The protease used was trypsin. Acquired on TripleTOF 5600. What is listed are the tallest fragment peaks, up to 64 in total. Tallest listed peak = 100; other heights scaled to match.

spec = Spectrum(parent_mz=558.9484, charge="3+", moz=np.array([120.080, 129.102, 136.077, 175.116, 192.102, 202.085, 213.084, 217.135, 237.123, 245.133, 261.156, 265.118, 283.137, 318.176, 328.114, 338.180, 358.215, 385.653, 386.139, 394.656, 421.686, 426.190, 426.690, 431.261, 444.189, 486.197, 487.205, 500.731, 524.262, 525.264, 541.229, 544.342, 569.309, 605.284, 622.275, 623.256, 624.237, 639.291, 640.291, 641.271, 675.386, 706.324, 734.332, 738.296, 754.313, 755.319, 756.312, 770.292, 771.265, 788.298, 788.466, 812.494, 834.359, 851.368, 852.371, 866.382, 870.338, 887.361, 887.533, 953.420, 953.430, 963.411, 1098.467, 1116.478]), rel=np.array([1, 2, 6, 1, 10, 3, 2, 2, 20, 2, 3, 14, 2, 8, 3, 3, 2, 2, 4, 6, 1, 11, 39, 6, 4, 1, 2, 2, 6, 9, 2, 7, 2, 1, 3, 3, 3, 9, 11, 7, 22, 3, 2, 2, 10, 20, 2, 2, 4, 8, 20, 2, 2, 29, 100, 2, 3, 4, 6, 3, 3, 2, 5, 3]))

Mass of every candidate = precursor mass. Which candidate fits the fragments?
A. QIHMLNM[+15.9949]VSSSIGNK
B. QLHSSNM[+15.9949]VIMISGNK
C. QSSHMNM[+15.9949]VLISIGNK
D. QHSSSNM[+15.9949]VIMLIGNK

Candidate D.

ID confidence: firm
Explained peaks: 129.10 = y1-H2O; 261.16 = y2; 318.18 = y3; 358.22 = int(IML); 385.65 = b7-H2O 2+; 386.14 = b7-NH3 2+; 394.66 = b7 2+; 431.26 = y4; 444.19 = b8 2+; 500.73 = b9 2+; 544.34 = y5; 623.26 = b6-H2O; 624.24 = b6-NH3; 641.27 = b6; 675.39 = y6; 770.29 = b7-H2O; 771.27 = b7-NH3; 788.30 = b7; 788.47 = y7; 870.34 = b8-NH3; 887.36 = b8; 887.53 = y8